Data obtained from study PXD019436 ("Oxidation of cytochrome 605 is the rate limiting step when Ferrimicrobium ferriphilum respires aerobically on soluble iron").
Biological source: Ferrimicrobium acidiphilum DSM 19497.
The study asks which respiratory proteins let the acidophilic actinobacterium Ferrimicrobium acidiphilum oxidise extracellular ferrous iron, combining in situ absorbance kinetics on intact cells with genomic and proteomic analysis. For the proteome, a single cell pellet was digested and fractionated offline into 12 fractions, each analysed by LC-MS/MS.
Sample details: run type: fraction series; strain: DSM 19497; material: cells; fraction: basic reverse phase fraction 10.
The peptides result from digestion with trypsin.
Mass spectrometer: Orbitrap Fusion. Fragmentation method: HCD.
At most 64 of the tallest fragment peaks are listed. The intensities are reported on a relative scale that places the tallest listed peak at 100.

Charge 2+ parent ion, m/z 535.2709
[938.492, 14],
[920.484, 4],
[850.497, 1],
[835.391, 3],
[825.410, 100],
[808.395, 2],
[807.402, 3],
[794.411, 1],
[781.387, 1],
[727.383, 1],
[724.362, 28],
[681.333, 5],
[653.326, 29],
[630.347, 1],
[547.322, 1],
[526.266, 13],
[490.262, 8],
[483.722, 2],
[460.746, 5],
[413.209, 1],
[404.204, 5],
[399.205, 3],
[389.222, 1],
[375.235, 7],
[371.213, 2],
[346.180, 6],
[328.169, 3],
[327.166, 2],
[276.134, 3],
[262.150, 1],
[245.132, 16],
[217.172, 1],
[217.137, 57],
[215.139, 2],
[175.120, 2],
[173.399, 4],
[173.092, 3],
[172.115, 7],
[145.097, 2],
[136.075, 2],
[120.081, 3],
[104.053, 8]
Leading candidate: MLTAYDLSR (0.99)
Modifications: none
Mass error: -0.1 ppm
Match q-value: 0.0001
Protein match: Phospho-2-dehydro-3-deoxyheptonate aldolase (aroH1, A0A0D8FY20)
Stretches of unproven order: none
Identified fragments: y1 +R at 175.120, y2 +S at 262.150, y3 +L at 375.235, y4 +D at 490.262, y5 +Y at 653.326, y5²⁺ at 327.166, y6 +A at 724.362, y7 +T at 825.410, y7²⁺ at 413.209, y8 +L at 938.492, b2 +ML at 245.132, b3 +T at 346.180, b7 at 808.395, y7-H2O at 807.402, y7-H2O²⁺ at 404.204, y8-H2O at 920.484, y8-H2O²⁺ at 460.746, b3-H2O at 328.169, b4-H2O at 399.205, a2 at 217.137, prec-H2O²⁺ at 526.266, int(TA-CO) at 145.097, int(TA) at 173.092, int(LT) at 215.139, imm. M at 104.053, imm. Y at 136.075